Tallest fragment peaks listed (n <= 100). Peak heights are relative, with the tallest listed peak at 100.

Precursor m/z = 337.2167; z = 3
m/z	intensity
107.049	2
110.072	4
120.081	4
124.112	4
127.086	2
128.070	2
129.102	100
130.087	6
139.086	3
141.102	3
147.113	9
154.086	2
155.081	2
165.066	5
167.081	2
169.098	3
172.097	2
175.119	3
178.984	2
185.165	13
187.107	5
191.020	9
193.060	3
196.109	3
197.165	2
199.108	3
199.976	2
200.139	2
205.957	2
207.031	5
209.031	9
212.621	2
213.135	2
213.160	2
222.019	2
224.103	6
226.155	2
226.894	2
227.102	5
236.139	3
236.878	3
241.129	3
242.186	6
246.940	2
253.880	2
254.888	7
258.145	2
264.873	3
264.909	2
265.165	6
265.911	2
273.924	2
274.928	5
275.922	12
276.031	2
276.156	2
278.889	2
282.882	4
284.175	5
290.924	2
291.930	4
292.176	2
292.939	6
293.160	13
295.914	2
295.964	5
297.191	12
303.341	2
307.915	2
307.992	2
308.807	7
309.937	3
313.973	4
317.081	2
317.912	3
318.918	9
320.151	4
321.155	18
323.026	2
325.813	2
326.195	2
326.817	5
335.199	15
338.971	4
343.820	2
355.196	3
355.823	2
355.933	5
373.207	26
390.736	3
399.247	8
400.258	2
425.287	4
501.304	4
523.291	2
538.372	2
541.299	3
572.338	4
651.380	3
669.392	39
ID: VLKPAKPEK
Reliability: 0.99
Modifications: none
Chemical formula: C47H84N12O12
Theoretical neutral mass: 1008.6332 Da
Error: -4.8 ppm
Intensity explained: 47%
Cleavages seen: 7 of 8
Protein's organism: Mus musculus
Precursor neutral mass: 1008.628 Da
Order not shown by the fragments: V1-L2
Ions assigned: {"129.10": "y1-18", "130.09": "y1-17", "147.11": "y1", "185.17": "a2", "187.11": "y3^2", "213.16": "b2", "258.15": "y2-18", "276.16": "y2", "297.19": "int(KPA)", "326.20": "y6-18^2", "335.20": "y6^2", "355.20": "y3-18", "373.21": "y3", "390.74": "y7-17^2", "399.25": "y7^2", "425.29": "int(KPAK)", "501.30": "y4", "572.34": "y5", "651.38": "y6-18", "669.39": "y6"}

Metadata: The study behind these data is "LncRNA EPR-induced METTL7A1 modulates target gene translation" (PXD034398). Organism of origin: Mus musculus. The protease used was trypsin. Acquired on Q Exactive.